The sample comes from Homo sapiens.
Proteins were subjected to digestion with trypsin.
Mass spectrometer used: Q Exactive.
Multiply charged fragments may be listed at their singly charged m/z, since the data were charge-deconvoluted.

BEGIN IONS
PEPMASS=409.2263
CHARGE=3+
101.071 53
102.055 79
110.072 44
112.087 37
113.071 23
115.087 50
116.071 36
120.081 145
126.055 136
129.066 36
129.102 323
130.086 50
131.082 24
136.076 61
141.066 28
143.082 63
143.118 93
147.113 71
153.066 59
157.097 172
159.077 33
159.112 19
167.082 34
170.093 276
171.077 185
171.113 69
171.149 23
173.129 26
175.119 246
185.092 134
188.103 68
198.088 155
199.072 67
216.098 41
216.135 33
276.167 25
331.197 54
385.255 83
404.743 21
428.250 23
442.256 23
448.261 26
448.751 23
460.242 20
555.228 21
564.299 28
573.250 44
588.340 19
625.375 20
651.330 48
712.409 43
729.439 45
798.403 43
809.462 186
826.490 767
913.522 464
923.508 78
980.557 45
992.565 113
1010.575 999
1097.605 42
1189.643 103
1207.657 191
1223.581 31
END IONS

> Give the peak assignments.
175.119 [y(1) +R] | 385.255 [y(3) +PI] | 729.439 [y(6) +STR] | 826.490 [y(7) +P] | 913.522 [y(8) +S] | 1010.575 [y(9) +P] | 1097.605 [y(10) +S] | 216.098 [b(2) +QS] | 625.375 [y(5)-17] | 712.409 [y(6)-17] | 809.462 [y(7)-17] | 404.743 [y(7)-18^2] | 448.261 [y(8)-18^2] | 448.751 [y(8)-17^2] | 992.565 [y(9)-18] | 198.088 [b(2)-18] | 199.072 [b(2)-17] | 101.071 [a(1)] | 188.103 [a(2)] | 157.097 [int. SP-28] | 167.082 [int. SP-18] | 185.092 [int. SP] | 112.087 [Imm-R-17]

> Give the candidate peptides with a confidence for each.
QSPSPSTRPIR (almost certain)

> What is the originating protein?
Serine/arginine repetitive matrix protein 1 (SRRM1, Q8IYB3), residues 712 to 722.

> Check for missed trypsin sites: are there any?
No, none.